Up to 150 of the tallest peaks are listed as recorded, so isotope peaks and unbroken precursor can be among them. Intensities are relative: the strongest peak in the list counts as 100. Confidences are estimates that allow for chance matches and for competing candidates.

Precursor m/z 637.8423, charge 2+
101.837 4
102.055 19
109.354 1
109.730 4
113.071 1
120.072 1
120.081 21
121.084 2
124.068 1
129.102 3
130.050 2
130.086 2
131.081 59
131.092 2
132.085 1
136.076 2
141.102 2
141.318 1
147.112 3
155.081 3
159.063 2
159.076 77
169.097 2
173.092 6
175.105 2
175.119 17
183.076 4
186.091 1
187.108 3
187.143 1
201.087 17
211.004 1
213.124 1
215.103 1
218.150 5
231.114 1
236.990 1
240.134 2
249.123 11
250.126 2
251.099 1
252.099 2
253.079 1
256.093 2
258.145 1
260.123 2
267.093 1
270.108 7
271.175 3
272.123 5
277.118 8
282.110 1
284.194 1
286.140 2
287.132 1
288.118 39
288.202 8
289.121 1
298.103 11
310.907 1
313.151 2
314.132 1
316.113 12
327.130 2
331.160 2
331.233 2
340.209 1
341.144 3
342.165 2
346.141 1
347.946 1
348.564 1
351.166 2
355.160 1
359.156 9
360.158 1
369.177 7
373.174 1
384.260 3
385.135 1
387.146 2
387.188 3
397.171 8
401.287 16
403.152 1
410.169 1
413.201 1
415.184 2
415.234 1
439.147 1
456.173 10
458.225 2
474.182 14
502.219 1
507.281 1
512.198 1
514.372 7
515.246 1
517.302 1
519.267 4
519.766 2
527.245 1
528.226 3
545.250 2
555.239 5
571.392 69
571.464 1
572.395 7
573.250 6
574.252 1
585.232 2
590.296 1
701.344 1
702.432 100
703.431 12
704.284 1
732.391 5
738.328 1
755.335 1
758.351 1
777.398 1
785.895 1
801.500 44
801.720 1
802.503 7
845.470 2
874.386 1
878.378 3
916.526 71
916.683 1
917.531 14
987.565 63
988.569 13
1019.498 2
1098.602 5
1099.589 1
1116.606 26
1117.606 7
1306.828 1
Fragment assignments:
mz,ion
175.119,y1
288.202,y2
401.287,y3
514.372,y4
571.392,y5
702.432,y6
801.500,y7
916.526,y8
987.565,y9
1116.606,y10
159.076,b2
288.118,b3
359.156,b4
474.182,b5
573.250,b6
271.175,y2-NH3
384.260,y3-NH3
1098.602,y10-H2O
1099.589,y10-NH3
270.108,b3-H2O
341.144,b4-H2O
456.173,b5-H2O
555.239,b6-H2O
131.081,a2
260.123,a3
331.160,a4
173.092,AE-CO internal
183.076,AE-H2O internal
187.108,DV-CO internal
201.087,AE internal
215.103,DV internal
231.114,VM internal
272.123,AEA internal
284.194,GLL internal
286.140,ADV internal
298.103,EAD-H2O internal
316.113,EAD internal
346.141,DVM internal
415.184,EADV internal
415.234,MGLL internal
102.055,E immonium
132.085,a2 iso1
289.121,b3 iso1
360.158,b4 iso1
572.395,y5 iso1
574.252,b6 iso1
703.431,y6 iso1
802.503,y7 iso1
917.531,y8 iso1
988.569,y9 iso1
1117.606,y10 iso1
Assignment: SAEADVMGLLLR, confident
Calculated monoisotopic mass: 1273.6700 Da; Precursor error: +0.0 ppm; Matched intensity: 81%; Bond coverage: 10 of 11; From protein: ATP-dependent Clp protease proteolytic subunit (AXG93_154s1140, A0A176VID4); Residues: 103-114; Order not fixed by the main ion series: S1-A2

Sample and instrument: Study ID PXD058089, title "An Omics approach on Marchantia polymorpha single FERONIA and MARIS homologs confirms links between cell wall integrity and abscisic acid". Organism of origin: Marchantia polymorpha. The sample: run type: fraction series; material: thallus with rhizoids; pooled conditions: Tak-1, Tak-2, Mpfer-1, Mpmri-1; extract: strong cation exchange fractionation; fraction: SCX fraction 7. The peptides come from proteins digested with trypsin. Acquired on Q Exactive Plus with HCD.